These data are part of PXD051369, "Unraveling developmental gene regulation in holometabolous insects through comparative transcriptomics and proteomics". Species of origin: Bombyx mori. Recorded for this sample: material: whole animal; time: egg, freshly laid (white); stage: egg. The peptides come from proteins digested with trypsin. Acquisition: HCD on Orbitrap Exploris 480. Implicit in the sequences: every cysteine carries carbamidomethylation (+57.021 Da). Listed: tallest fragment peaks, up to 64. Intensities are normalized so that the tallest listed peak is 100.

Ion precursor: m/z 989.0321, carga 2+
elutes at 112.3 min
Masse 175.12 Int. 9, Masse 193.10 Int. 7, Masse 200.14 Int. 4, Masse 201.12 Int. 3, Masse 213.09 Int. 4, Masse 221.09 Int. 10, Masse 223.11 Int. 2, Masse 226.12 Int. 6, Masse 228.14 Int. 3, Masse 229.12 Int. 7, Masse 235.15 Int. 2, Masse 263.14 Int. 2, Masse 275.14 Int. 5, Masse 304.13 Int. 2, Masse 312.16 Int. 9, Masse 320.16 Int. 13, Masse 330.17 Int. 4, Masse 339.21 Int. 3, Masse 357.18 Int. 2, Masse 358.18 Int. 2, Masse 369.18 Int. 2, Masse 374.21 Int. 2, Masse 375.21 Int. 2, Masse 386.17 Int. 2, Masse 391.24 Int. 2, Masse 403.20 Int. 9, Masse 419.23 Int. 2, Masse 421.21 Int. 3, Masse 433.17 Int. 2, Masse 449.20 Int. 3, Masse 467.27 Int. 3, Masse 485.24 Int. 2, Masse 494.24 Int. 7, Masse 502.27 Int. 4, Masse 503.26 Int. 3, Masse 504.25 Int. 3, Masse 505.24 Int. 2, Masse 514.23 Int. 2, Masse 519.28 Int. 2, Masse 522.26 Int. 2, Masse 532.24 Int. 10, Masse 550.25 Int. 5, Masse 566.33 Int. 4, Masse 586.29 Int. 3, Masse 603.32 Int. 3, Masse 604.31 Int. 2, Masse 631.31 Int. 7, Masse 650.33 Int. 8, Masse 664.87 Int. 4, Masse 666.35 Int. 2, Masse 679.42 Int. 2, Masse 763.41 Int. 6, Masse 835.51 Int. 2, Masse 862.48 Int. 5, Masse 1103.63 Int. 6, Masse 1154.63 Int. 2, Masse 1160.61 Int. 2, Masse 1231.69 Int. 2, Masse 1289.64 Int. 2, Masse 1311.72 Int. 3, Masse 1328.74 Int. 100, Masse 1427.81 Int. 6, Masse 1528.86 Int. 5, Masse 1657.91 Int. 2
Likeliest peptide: GYVETVPQLQVLGVGFDR 0.99
PTMs: none | Chemical formula: C90H141N23O27 | Precursor error: +6.5 ppm | Backbone bonds with an ion: 12 of 17 | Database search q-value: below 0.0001 | Species: Bombyx mori | Stretches of unproven order: G1-Y2, L9-Q10, G13-V14, G15-D17
Ions assigned: 175.12 -> y1; 193.10 -> a2; 200.14 -> int QV-CO; 201.12 -> int TV; 221.09 -> b2; 226.12 -> int PQ; 228.14 -> int QV; 229.12 -> int VE; 235.15 -> int YV-CO; 263.14 -> int YV; 312.16 -> int VET-H2O; 320.16 -> b3; 330.17 -> int VET; 339.21 -> int PQL; 421.21 -> a4; 449.20 -> b4; 467.27 -> int PQLQ; 494.24 -> y4; 522.26 -> a5; 532.24 -> b5-H2O; 550.25 -> b5; 566.33 -> int PQLQV; 631.31 -> b6-H2O; 650.33 -> y6; 664.87 -> y12++; 679.42 -> int PQLQVL; 763.41 -> y7; 862.48 -> y8; 1103.63 -> y10; 1231.69 -> y11; 1311.72 -> y12-NH3; 1328.74 -> y12; 1427.81 -> y13; 1528.86 -> y14; 1657.91 -> y15